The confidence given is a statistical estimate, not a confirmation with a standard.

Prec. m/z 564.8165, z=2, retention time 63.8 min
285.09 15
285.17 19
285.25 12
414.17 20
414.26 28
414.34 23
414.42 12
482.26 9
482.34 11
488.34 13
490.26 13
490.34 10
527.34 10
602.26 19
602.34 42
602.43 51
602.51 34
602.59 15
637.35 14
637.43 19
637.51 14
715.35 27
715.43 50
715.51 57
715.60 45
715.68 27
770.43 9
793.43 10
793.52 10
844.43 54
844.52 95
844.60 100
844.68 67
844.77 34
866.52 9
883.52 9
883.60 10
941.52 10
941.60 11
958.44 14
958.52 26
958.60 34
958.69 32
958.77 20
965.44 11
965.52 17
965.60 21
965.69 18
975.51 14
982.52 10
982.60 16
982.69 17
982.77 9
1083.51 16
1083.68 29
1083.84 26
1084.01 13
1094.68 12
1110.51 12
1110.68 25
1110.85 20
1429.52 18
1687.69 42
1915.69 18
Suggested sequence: [Carbamidomethyl]-LNELNELVK
Confidence in the match: moderate
Assignments: y4 488.34 | y5 602.43 | y6 715.51 | y7 844.60 | y8 958.60 | b2 285.17 | b3 414.26 | b4 527.34 | b6 770.43 | b7 883.60 | b8 982.69 | y8-NH3 941.60 | b7-NH3 866.52 | b8-NH3 965.60

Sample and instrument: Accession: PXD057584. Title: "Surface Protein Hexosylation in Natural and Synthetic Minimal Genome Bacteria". Organisms in this study: Mycoplasmoides genitalium G37 and Mycoplasma mycoides subsp. capri str. GM12. Stationary-phase cells grown in SP4 with maltose, PBS-washed, osmotically lysed, membranes pelleted at 36,000 x g; Rapigest, reduction/alkylation, trypsin/Lys-C digest, C18 cleanup; nanoLC C18 on Orbitrap Velos Pro, top-18 CID DDA. Recorded for this sample: strain: JCVI-Syn3A; material: membrane-enriched cell fraction; genotype: synthetic minimal genome; medium: SP4 medium with 3 mg/mL maltose; time: stationary phase; extract: trypsin/Lys-C digest, C18 cleanup. enzyme=trypsin. The spectra were recorded on LTQ Orbitrap Velos Pro. Low-resolution MS/MS; allow 0.5 m/z on fragment masses.